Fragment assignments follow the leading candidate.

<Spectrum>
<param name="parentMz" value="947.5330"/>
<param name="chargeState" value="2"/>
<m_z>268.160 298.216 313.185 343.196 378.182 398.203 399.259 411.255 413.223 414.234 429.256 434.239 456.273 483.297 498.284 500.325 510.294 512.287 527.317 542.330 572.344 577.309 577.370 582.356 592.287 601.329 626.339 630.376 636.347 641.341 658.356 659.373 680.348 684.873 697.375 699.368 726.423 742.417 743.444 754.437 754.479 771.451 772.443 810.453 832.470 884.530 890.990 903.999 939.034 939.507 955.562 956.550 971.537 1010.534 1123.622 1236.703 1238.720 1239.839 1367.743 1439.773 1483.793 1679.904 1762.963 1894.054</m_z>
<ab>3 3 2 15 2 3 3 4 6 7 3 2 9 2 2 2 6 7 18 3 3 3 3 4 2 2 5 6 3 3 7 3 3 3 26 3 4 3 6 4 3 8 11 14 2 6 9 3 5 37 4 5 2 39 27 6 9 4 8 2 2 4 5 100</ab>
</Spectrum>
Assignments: 413.223 is y3 +THR, 512.287 is y4 +V, 626.339 is y5 +N, 697.375 is y6 +A, 810.453 is y7 +I, 939.507 is y8 +E, 1010.534 is y9 +A, 1123.622 is y10 +L, 1236.703 is y11 +L, 1367.743 is y12 +M, 1679.904 is y15 +QLA, 890.990 is y16^2+ +T, 343.196 is b3 +LTQ, 456.273 is b4 +L, 527.317 is b5 +A, 658.356 is b6 +M, 771.451 is b7 +L, 884.530 is b8 +L, 955.562 is b9 +A, 680.348 is y6-NH3, 1762.963 is y16-H2O, 510.294 is b5-NH3, 641.341 is b6-NH3, 743.444 is a7, 939.034 is precursor-NH3^2+, 1894.054 is precursor, 313.185 is internal-QLA, 414.234 is internal-TQLA
Candidates:
  LTQLAMLLAEIANVTHR (0.99)
Modifications: none
Molecular formula: C83H144N24O24S
Monoisotopic mass: 1893.0506 Da
Error: +0.4 ppm
Share of listed intensity explained: 76%
Source protein: Protein angel homolog 2 (Angel2, Q8K1C0)
Protein positions: 322-338
Protein's organism: Mus musculus
Order not fixed by the main ion series: T15-R17

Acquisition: The analysed material came from Mus musculus. The sample: material: sperm from caudal epididymis; time: 8 weeks old; multiplexed genotypes: Tmem232 knockout and wild type. The protease used was trypsin. MS used: timsTOF Pro. Note that fragments of known charge are reported as if singly charged.